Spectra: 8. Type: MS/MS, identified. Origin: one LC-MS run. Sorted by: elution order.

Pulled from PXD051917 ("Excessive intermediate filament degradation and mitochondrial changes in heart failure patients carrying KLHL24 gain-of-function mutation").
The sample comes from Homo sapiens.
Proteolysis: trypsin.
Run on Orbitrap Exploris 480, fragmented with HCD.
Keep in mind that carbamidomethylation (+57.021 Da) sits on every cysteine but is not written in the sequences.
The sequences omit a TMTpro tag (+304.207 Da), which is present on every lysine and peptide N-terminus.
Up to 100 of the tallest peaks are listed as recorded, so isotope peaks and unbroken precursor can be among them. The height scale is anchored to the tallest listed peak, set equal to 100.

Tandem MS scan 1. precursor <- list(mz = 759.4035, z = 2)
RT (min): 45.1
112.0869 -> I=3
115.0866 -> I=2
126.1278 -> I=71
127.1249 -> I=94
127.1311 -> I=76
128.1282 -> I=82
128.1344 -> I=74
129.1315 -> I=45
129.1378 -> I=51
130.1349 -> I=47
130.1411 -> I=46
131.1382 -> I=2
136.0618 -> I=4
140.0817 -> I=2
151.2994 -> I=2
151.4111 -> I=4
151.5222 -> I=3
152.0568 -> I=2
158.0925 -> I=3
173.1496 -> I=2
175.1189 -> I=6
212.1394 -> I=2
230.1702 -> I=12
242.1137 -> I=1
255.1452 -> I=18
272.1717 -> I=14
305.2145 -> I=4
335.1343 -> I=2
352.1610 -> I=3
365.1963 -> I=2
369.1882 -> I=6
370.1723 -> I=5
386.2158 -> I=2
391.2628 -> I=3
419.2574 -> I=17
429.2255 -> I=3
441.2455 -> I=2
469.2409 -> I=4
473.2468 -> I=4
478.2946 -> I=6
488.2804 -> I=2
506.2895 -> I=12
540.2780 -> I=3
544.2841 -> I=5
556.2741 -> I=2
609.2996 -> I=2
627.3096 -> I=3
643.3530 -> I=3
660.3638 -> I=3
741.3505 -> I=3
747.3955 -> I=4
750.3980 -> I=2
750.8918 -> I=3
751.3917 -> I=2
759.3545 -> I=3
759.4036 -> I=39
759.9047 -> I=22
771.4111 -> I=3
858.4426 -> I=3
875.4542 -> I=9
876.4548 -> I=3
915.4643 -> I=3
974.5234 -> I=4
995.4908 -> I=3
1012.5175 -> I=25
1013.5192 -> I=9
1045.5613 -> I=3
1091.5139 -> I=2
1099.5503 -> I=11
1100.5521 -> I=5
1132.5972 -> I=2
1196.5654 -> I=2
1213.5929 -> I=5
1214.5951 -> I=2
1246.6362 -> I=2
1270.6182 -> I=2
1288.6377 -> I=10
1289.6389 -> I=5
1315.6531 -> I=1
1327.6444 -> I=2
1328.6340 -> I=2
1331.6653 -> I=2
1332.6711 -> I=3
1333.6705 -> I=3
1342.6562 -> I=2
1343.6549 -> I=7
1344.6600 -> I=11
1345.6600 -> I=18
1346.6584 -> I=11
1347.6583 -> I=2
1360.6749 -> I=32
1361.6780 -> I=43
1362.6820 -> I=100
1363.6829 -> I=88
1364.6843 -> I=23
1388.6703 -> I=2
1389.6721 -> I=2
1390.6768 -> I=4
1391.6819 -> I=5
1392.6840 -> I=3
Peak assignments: 175.1189 [y1 +R], 272.1717 [y2 +P], 386.2158 [y3 +N], 473.2468 [y4 +S], 544.2841 [y5 +A], 643.3530 [y6 +V], 771.4111 [y7 +Q], 858.4426 [y8 +S], 915.4643 [y9 +G], 1012.5175 [y10 +P], 1099.5503 [y11 +S], 419.2574 [b1 +N], 506.2895 [b2 +S], 660.3638 [b4 +PG], 747.3955 [b5 +S], 875.4542 [b6 +Q], 974.5234 [b7 +V], 1045.5613 [b8 +A], 1132.5972 [b9 +S], 1246.6362 [b10 +N], 158.0925 [y1-NH3], 255.1452 [y2-NH3], 369.1882 [y3-NH3], 995.4908 [y10-NH3], 488.2804 [b2-H2O], 391.2628 [a1], 478.2946 [a2], 750.3980 [parent-H2O²⁺], 750.8918 [parent-NH3²⁺], 759.4036 [parent²⁺], 242.1137 [SPG internal], 370.1723 [PGSQ internal], 469.2409 [PGSQV internal], 540.2780 [PGSQVA internal], 112.0869 [immonium R-NH3], 305.2145 [cleaved tag], 126.1278 [tag reporter], 127.1249 [tag reporter], 127.1311 [tag reporter], 128.1282 [tag reporter], 128.1344 [tag reporter], 129.1315 [tag reporter], 129.1378 [tag reporter], 130.1349 [tag reporter], 130.1411 [tag reporter], 131.1382 [tag reporter], 751.3917 [parent-NH3²⁺ iso1], 759.9047 [parent²⁺ iso1], 876.4548 [b6 iso1], 1013.5192 [y10 iso1], 1100.5521 [y11 iso1]
Leading candidate: NSPGSQVASNPR - near certain
Mass error: +0.4 ppm
Intensity explained: 66%
Neutral mass: 1516.792 Da

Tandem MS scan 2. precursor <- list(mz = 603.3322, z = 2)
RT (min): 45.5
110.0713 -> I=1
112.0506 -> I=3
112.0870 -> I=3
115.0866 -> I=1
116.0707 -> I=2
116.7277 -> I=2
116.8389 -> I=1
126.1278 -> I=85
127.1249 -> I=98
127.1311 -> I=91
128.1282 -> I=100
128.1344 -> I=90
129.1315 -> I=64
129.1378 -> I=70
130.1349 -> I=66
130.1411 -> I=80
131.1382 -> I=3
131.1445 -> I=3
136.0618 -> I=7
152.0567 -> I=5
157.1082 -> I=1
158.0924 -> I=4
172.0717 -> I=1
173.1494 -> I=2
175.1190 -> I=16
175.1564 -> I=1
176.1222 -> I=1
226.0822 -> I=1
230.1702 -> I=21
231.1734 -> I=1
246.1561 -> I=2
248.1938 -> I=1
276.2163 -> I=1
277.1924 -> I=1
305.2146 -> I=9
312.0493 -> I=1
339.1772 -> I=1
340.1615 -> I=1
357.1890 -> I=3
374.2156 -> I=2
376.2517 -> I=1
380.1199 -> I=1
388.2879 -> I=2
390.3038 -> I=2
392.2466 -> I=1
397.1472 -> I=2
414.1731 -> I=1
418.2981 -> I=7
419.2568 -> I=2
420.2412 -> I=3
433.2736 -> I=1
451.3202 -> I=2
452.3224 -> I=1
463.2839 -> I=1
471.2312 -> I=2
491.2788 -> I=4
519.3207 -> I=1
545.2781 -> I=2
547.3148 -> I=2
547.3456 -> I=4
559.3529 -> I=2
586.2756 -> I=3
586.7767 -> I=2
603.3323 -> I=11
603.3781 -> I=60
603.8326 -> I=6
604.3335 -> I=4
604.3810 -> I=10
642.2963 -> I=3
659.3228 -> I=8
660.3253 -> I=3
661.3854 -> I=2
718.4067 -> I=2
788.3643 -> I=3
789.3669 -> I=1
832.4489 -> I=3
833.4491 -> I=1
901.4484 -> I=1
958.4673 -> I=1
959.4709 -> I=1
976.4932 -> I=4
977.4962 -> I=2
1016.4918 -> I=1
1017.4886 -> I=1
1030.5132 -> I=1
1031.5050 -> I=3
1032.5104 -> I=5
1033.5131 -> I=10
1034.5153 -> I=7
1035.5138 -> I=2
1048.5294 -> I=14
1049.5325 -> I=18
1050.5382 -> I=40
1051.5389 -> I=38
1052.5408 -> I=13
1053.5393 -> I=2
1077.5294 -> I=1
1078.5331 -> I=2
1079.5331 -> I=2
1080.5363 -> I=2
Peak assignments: 175.1190 [y1 +R], 246.1561 [y2 +A], 374.2156 [y3 +Q], 545.2781 [y5 +GN], 659.3228 [y6 +N], 788.3643 [y7 +E], 418.2981 [b1 +L], 547.3456 [b2 +E], 661.3854 [b3 +N], 718.4067 [b4 +G], 832.4489 [b5 +N], 157.1082 [y1-H2O], 158.0924 [y1-NH3], 357.1890 [y3-NH3], 471.2312 [y4-NH3], 642.2963 [y6-NH3], 390.3038 [a1], 603.3323 [parent²⁺], 414.1731 [NGNQ internal], 112.0870 [immonium R-NH3], 305.2146 [cleaved tag], 126.1278 [tag reporter], 127.1249 [tag reporter], 127.1311 [tag reporter], 128.1282 [tag reporter], 128.1344 [tag reporter], 129.1315 [tag reporter], 129.1378 [tag reporter], 130.1349 [tag reporter], 130.1411 [tag reporter], 131.1382 [tag reporter], 131.1445 [tag reporter], 176.1222 [y1 iso1], 603.8326 [parent²⁺ iso1], 604.3335 [parent²⁺ iso2], 660.3253 [y6 iso1], 789.3669 [y7 iso1], 833.4491 [b5 iso1]
Leading candidate: LENGNQAR - near certain
Mass error: +1.1 ppm
Intensity explained: 72%
Neutral mass: 1204.650 Da

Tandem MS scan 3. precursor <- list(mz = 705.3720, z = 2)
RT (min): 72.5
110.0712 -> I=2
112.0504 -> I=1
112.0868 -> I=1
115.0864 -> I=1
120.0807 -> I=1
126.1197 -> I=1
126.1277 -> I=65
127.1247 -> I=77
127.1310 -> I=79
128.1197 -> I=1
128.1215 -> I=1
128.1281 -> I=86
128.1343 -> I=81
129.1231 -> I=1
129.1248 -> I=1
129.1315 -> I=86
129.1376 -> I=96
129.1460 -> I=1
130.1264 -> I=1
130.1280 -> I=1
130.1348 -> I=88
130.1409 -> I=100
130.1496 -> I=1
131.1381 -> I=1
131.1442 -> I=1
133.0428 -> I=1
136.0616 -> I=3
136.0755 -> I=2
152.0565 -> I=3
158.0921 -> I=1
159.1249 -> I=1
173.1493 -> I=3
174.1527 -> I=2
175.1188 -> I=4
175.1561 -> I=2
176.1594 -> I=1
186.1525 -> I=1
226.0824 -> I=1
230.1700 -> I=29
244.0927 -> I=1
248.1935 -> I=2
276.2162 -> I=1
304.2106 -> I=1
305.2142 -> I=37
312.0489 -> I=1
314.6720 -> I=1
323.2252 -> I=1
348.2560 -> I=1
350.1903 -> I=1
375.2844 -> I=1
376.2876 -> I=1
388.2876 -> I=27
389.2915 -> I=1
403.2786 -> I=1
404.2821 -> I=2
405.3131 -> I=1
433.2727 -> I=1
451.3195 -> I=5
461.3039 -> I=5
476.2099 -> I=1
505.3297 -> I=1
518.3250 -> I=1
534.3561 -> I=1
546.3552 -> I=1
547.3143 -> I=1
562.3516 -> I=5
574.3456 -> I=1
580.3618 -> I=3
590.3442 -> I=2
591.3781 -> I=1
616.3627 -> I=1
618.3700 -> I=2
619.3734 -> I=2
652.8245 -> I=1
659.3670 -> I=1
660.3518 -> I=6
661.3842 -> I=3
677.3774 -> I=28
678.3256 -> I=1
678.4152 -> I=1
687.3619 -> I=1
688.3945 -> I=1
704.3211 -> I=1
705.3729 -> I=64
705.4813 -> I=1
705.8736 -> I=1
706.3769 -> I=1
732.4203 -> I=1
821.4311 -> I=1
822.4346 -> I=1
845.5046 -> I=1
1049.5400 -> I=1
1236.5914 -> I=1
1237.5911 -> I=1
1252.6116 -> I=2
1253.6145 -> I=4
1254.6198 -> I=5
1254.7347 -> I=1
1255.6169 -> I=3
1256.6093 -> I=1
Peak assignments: 175.1188 [y1 +R], 678.3256 [y5], 433.2727 [b1 +Q], 546.3552 [b2 +L], 732.4203 [b4 +GE], 845.5046 [b5 +L], 158.0921 [y1-NH3], 705.3729 [parent²⁺], 112.0868 [immonium R-NH3], 133.0428 [immonium C(cam)], 305.2142 [cleaved tag], 126.1197 [tag reporter], 126.1277 [tag reporter], 127.1247 [tag reporter], 127.1310 [tag reporter], 128.1215 [tag reporter], 128.1281 [tag reporter], 128.1343 [tag reporter], 129.1248 [tag reporter], 129.1315 [tag reporter], 129.1376 [tag reporter], 130.1280 [tag reporter], 130.1348 [tag reporter], 130.1409 [tag reporter], 131.1381 [tag reporter], 131.1442 [tag reporter], 705.8736 [parent²⁺ iso1], 706.3769 [parent²⁺ iso2]
Leading candidate: QLGELCTER - very likely
Mass error: -0.7 ppm
Intensity explained: 82%
Neutral mass: 1408.729 Da

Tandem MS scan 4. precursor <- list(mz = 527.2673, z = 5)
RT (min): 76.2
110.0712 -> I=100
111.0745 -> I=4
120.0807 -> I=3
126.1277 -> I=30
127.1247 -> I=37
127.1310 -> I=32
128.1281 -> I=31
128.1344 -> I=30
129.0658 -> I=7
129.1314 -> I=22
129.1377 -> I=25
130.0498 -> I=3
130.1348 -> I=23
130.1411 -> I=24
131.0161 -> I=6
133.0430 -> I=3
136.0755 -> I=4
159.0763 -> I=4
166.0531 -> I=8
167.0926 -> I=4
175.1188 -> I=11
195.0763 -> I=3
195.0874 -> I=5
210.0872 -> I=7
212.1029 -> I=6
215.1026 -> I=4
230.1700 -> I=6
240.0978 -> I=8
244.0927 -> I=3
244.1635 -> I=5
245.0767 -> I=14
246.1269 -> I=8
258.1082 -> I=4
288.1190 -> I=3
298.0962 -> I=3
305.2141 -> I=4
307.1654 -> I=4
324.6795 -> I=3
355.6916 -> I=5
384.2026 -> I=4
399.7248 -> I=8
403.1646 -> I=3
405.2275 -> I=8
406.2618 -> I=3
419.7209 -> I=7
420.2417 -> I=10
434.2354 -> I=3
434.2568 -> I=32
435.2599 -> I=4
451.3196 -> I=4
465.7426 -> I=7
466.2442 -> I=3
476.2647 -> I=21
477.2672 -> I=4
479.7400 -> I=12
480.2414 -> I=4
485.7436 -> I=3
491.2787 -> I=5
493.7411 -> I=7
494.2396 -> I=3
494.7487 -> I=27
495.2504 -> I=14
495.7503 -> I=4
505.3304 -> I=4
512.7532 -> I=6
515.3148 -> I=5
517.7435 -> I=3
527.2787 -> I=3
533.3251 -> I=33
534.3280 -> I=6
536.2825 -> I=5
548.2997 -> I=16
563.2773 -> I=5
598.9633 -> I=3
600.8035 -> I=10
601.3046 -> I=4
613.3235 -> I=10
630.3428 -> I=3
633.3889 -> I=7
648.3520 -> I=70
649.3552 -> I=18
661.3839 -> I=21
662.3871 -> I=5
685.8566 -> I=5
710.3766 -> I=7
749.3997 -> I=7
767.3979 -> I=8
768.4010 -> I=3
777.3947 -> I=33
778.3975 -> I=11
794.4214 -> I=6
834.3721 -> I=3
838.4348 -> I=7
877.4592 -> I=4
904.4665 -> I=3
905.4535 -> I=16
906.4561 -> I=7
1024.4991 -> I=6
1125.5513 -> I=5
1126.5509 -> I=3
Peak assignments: 175.1188 [y1 +R], 405.2275 [y3 +MV], 476.2647 [y4 +A], 613.3235 [y5 +H], 307.1654 [y5²⁺], 710.3766 [y6 +P], 355.6916 [y6²⁺], 767.3979 [y7 +G], 384.2026 [y7²⁺], 838.4348 [y8 +A], 419.7209 [y8²⁺], 1024.4991 [y10 +GE], 512.7532 [y10²⁺], 1125.5513 [y11 +T], 563.2773 [y11²⁺], 420.2417 [b1 +D], 491.2787 [b2 +A], 548.2997 [b3 +G], 661.3839 [b4 +L], 399.7248 [b5²⁺ +H], 479.7400 [b6²⁺ +C], 536.2825 [b7²⁺ +L], 600.8035 [b8²⁺ +E], 685.8566 [b10²⁺ +LG], 598.9633 [b14³⁺], 633.3889 [a4], 129.0658 [AG internal], 159.0763 [TG internal], 167.0926 [GH-CO internal], 195.0874 [GH internal], 240.0978 [GEA-H2O internal], 258.1082 [GEA internal], 288.1190 [TGE internal], 298.0962 [HC internal], 403.1646 [CLE internal], 110.0712 [immonium H], 133.0430 [immonium C(cam)], 305.2141 [cleaved tag], 126.1277 [tag reporter], 127.1247 [tag reporter], 127.1310 [tag reporter], 128.1281 [tag reporter], 128.1344 [tag reporter], 129.1314 [tag reporter], 129.1377 [tag reporter], 130.1348 [tag reporter], 130.1411 [tag reporter], 111.0745 [immonium H iso1], 477.2672 [y4 iso1], 480.2414 [b6²⁺ iso1], 601.3046 [b8²⁺ iso1], 662.3871 [b4 iso1], 768.4010 [y7 iso1], 1126.5509 [y11 iso1]
Leading candidate: DAGLHCLELGHTGEAGPHAMVR - near certain
Mass error: +1.2 ppm
Intensity explained: 60%
Neutral mass: 2631.300 Da

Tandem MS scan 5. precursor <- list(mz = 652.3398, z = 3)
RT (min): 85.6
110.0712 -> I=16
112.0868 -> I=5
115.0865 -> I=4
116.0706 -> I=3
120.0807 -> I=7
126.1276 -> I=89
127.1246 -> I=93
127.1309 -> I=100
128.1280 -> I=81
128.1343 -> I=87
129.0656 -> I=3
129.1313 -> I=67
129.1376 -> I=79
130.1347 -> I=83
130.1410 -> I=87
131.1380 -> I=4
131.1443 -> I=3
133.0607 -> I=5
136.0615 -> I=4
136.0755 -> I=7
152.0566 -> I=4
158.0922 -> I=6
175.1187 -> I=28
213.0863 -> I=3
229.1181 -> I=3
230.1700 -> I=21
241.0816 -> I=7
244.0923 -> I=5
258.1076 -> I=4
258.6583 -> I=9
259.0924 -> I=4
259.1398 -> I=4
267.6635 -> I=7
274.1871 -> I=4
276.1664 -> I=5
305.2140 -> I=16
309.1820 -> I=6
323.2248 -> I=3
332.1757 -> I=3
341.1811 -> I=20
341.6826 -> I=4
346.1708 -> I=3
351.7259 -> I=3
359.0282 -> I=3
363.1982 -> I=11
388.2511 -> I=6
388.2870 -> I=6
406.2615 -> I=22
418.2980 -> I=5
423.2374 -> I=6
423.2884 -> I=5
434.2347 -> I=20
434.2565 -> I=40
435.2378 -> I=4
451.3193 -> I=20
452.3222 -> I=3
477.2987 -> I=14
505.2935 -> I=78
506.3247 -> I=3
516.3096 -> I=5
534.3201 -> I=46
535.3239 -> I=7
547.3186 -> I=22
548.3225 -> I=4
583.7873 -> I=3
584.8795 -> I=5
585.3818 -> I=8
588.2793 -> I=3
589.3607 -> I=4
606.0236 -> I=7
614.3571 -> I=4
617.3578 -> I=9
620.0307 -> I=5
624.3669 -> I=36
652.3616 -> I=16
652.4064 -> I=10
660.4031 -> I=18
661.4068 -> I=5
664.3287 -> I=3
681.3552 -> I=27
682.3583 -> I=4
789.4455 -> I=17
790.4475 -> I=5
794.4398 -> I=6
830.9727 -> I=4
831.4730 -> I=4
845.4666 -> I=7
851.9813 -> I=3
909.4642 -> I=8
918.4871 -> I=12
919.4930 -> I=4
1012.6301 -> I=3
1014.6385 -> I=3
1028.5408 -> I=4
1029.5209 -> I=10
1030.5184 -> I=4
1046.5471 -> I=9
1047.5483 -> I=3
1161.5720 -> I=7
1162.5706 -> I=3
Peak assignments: 175.1187 [y1 +R], 276.1664 [y2 +T], 363.1982 [y3 +S], 434.2347 [y4 +A], 547.3186 [y5 +L], 660.4031 [y6 +L], 789.4455 [y7 +E], 918.4871 [y8 +E], 1046.5471 [y9 +Q], 1161.5720 [y10 +D], 406.2615 [b1 +T], 534.3201 [b2 +Q], 681.3552 [b3 +M[Oxidation]], 794.4398 [b4 +L], 909.4642 [b5 +D], 158.0922 [y1-NH3], 259.1398 [y2-NH3], 346.1708 [y3-NH3], 1028.5408 [y9-H2O], 1029.5209 [y9-NH3], 516.3096 [b2-H2O], 617.3578 [b3-CH4SO], 664.3287 [b3-NH3], 845.4666 [b5-CH4SO], 506.3247 [a2], 112.0868 [immonium R-NH3], 305.2140 [cleaved tag], 126.1276 [tag reporter], 127.1246 [tag reporter], 127.1309 [tag reporter], 128.1280 [tag reporter], 128.1343 [tag reporter], 129.1313 [tag reporter], 129.1376 [tag reporter], 130.1347 [tag reporter], 130.1410 [tag reporter], 131.1380 [tag reporter], 131.1443 [tag reporter], 435.2378 [y4 iso1], 535.3239 [b2 iso1], 548.3225 [y5 iso1], 661.4068 [y6 iso1], 682.3583 [b3 iso1], 790.4475 [y7 iso1], 919.4930 [y8 iso1], 1030.5184 [y9-NH3 iso1], 1047.5483 [y9 iso1], 1162.5706 [y10 iso1]
Leading candidate: TQM[Oxidation]LDQEELLASTR - near certain
Mass error: -1.3 ppm
Intensity explained: 71%
Neutral mass: 1953.998 Da

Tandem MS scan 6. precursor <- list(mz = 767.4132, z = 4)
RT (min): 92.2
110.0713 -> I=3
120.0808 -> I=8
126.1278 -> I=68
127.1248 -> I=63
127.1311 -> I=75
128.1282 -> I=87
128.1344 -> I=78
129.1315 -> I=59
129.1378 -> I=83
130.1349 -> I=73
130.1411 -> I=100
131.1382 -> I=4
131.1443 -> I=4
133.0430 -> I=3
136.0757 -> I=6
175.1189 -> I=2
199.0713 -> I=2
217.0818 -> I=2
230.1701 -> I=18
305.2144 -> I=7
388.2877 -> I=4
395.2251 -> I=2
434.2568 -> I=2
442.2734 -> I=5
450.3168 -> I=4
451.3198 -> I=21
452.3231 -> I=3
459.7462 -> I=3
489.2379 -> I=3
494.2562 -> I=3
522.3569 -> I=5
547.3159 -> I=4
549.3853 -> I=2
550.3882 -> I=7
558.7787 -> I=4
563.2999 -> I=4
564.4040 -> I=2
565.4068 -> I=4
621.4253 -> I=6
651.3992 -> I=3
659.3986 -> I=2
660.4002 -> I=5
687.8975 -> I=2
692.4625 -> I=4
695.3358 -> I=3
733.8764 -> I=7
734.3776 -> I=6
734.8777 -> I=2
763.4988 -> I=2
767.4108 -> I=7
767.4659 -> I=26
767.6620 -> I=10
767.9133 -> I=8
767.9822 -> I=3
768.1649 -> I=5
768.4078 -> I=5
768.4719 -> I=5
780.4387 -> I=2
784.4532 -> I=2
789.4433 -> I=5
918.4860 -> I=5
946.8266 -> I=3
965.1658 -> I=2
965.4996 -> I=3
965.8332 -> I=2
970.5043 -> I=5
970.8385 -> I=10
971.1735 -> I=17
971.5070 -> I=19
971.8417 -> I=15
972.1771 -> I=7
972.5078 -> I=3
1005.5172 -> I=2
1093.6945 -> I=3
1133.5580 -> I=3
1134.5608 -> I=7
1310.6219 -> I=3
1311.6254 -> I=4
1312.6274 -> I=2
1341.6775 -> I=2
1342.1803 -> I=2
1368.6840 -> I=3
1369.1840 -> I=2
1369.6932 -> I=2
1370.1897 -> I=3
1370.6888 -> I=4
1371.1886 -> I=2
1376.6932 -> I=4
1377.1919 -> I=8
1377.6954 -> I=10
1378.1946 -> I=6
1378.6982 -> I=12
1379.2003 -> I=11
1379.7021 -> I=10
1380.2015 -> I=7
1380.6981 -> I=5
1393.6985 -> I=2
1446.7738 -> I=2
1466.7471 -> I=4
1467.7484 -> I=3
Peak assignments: 451.3198 [y1 +K], 522.3569 [y2 +A], 651.3992 [y3 +E], 780.4387 [y4 +E], 434.2568 [b1 +E], 563.2999 [b2 +E], 1466.7471 [b9], 733.8764 [b9²⁺], 767.4108 [parent⁴⁺], 136.0757 [immonium Y], 305.2144 [cleaved tag], 126.1278 [tag reporter], 127.1248 [tag reporter], 127.1311 [tag reporter], 128.1282 [tag reporter], 128.1344 [tag reporter], 129.1315 [tag reporter], 129.1378 [tag reporter], 130.1349 [tag reporter], 130.1411 [tag reporter], 131.1382 [tag reporter], 131.1443 [tag reporter], 452.3231 [y1 iso1], 734.3776 [b9²⁺ iso1], 734.8777 [b9²⁺ iso2], 767.6620 [parent⁴⁺ iso1], 767.9133 [parent⁴⁺ iso2], 768.1649 [parent⁴⁺ iso3], 1467.7484 [b9 iso1]
Leading candidate: EELREQVYDAMGEKEEAK - near certain
Mass error: +2.5 ppm
Intensity explained: 68%
Neutral mass: 3065.624 Da

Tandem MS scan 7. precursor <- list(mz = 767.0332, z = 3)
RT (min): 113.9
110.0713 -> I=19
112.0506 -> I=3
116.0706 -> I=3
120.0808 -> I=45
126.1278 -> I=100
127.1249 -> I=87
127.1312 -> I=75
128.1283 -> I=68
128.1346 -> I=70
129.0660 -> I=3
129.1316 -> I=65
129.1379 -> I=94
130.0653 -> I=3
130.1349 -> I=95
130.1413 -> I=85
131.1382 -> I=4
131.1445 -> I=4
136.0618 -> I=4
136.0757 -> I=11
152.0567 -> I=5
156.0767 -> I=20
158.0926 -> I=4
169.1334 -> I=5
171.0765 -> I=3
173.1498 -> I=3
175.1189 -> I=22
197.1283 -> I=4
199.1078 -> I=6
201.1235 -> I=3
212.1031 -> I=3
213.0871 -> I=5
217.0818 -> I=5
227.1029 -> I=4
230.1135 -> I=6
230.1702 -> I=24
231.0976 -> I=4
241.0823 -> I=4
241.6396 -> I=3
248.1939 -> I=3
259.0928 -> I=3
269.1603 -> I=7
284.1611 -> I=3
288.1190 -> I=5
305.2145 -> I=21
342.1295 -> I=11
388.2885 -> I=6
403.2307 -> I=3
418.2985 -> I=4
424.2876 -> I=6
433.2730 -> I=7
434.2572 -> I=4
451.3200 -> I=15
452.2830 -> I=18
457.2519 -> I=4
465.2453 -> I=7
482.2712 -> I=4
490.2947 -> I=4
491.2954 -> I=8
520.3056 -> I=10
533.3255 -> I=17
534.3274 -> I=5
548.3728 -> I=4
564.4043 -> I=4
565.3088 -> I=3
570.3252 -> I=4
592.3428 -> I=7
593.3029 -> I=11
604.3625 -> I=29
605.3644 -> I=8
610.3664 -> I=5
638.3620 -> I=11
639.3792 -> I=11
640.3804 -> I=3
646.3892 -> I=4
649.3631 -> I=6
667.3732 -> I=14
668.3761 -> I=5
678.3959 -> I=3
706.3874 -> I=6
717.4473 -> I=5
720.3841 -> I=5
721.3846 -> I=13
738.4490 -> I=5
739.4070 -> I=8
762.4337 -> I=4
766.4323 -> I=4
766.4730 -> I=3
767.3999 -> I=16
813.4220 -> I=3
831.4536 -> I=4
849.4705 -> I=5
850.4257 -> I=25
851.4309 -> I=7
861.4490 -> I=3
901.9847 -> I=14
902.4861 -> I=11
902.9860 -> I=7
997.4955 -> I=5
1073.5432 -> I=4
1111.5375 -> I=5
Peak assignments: 156.0767 [y1 +H], 269.1603 [y2 +L], 570.3252 [y5 +TSL], 491.2954 [b1 +W], 592.3428 [b2 +T], 721.3846 [b3 +E], 850.4257 [b4 +E], 997.4955 [b5 +F], 1111.5375 [b6 +N], 110.0713 [immonium H], 120.0808 [immonium F], 305.2145 [cleaved tag], 126.1278 [tag reporter], 127.1249 [tag reporter], 127.1312 [tag reporter], 128.1283 [tag reporter], 128.1346 [tag reporter], 129.1316 [tag reporter], 129.1379 [tag reporter], 130.1349 [tag reporter], 130.1413 [tag reporter], 131.1382 [tag reporter], 131.1445 [tag reporter], 851.4309 [b4 iso1]
Leading candidate: WTEEFNMEETQTSLLH - near certain
Mass error: -0.9 ppm
Intensity explained: 65%
Neutral mass: 2298.078 Da

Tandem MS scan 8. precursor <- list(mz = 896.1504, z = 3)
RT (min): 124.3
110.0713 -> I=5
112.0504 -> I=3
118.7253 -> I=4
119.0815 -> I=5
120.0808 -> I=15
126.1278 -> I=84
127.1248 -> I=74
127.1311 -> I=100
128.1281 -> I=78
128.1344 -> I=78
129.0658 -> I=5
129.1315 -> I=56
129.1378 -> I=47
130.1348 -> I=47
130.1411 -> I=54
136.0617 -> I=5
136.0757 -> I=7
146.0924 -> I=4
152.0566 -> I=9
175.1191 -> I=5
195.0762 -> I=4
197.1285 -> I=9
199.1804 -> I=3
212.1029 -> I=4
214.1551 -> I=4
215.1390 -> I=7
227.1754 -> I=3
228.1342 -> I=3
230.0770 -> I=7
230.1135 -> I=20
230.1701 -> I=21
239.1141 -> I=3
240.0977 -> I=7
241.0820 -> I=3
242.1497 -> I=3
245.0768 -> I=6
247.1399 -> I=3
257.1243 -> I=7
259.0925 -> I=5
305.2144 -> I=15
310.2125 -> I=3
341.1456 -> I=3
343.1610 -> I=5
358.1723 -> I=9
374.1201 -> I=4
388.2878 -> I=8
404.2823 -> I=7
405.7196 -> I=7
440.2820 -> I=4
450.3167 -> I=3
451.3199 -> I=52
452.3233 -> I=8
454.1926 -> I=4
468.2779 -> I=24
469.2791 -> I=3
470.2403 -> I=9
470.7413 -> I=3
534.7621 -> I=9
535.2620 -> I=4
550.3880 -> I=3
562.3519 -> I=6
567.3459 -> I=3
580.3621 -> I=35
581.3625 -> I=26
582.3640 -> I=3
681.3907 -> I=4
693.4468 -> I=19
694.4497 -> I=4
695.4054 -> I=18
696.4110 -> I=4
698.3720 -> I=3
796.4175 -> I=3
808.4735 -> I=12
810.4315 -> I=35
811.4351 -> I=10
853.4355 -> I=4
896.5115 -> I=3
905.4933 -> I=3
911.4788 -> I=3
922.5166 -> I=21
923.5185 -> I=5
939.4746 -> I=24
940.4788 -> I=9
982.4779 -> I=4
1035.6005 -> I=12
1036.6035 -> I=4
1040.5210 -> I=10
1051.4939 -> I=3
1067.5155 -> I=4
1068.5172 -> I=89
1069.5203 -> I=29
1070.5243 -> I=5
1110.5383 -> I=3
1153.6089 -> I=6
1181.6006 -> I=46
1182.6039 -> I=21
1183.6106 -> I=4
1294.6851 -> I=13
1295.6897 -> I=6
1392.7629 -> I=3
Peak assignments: 451.3199 [y1 +K], 580.3621 [y2 +E], 693.4468 [y3 +L], 808.4735 [y4 +D], 922.5166 [y5 +N], 1035.6005 [y6 +L], 1392.7629 [y9 +TQQ], 468.2779 [b1 +Y], 695.4054 [b3 +LN], 810.4315 [b4 +D], 939.4746 [b5 +E], 1068.5172 [b6 +E], 1181.6006 [b7 +L], 1294.6851 [b8 +I], 562.3519 [y2-H2O], 905.4933 [y5-NH3], 1051.4939 [b6-NH3], 440.2820 [a1], 911.4788 [a5], 1040.5210 [a6], 1153.6089 [a7], 197.1285 [IT-H2O internal], 199.1804 [LI-CO internal], 212.1029 [TQ-H2O internal], 214.1551 [QL-CO internal], 215.1390 [IT internal], 227.1754 [LI internal], 228.1342 [LN internal], 230.0770 [ND internal], 230.1135 [TQ internal], 241.0820 [EE-H2O internal], 242.1497 [QL internal], 245.0768 [DE internal], 257.1243 [QQ internal], 259.0925 [EE internal], 343.1610 [LND internal], 358.1723 [TQQ internal], 374.1201 [DEE internal], 136.0757 [immonium Y], 305.2144 [cleaved tag], 126.1278 [tag reporter], 127.1248 [tag reporter], 127.1311 [tag reporter], 128.1281 [tag reporter], 128.1344 [tag reporter], 129.1315 [tag reporter], 129.1378 [tag reporter], 130.1348 [tag reporter], 130.1411 [tag reporter], 452.3233 [y1 iso1], 469.2791 [b1 iso1], 581.3625 [y2 iso1], 582.3640 [y2 iso2], 694.4497 [y3 iso1], 696.4110 [b3 iso1], 811.4351 [b4 iso1], 923.5185 [y5 iso1], 940.4788 [b5 iso1], 1036.6035 [y6 iso1], 1069.5203 [b6 iso1], 1070.5243 [b6 iso2], 1182.6039 [b7 iso1], 1183.6106 [b7 iso2], 1295.6897 [b8 iso1]
Leading candidate: YLNDEELITQQLNDLEK - near certain
Mass error: -2.4 ppm
Intensity explained: 87%
Neutral mass: 2685.429 Da